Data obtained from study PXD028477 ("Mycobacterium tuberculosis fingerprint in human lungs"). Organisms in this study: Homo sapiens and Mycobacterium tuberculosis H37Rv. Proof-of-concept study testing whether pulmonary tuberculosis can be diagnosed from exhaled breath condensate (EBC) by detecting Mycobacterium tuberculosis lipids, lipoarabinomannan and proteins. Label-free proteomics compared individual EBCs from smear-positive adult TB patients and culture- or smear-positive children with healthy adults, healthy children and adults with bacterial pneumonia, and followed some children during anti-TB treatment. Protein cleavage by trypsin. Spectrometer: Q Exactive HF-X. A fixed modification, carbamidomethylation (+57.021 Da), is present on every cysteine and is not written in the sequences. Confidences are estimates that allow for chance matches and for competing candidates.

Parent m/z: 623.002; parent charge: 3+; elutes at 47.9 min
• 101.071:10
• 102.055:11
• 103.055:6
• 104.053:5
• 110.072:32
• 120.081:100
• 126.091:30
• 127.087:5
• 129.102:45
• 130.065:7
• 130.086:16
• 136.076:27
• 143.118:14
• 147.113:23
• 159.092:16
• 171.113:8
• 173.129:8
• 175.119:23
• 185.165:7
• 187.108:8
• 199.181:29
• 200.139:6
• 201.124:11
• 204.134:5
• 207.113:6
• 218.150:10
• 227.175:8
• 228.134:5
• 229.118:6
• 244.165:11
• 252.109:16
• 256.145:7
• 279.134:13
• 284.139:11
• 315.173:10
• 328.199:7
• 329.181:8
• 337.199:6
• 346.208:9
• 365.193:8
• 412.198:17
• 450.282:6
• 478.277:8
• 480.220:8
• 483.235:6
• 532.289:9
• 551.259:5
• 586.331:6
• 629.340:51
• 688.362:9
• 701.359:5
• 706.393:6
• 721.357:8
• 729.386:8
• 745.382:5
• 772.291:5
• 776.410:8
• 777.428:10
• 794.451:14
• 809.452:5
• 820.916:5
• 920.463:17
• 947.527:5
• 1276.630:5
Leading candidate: ILGGHLDAK[Acetyl]GSFPWQAK, probability 90%
Matched intensity: 72% | Observed mass: 1865.984 Da | Stretches of unproven order: G3-H5, G10-S11
Labelled peaks:
mz,ion
101.071,Q immonium
110.072,H immonium
120.081,F immonium
126.091,K(ac)-NH3 immonium
129.102,y1-H2O
130.086,y1-NH3
143.118,K(ac) immonium
147.113,y1
159.092,W immonium
171.113,internal LG
199.181,a2
200.139,y2-H2O
201.124,y2-NH3
218.150,y2
227.175,b2
228.134,internal K[Acetyl]G
229.118,internal LD
252.109,internal GGH
256.145,internal PW-CO
284.139,internal PW
315.173,y5 2+
328.199,y3-H2O
329.181,y3-NH3
346.208,y3
365.193,internal LGGH
412.198,internal PWQ
450.282,a5
478.277,b5
483.235,internal PWQA
532.289,y4
629.340,y5
706.393,b7
776.410,y6
777.428,b8
820.916,y15 2+
920.463,y8
947.527,b9
1276.630,y11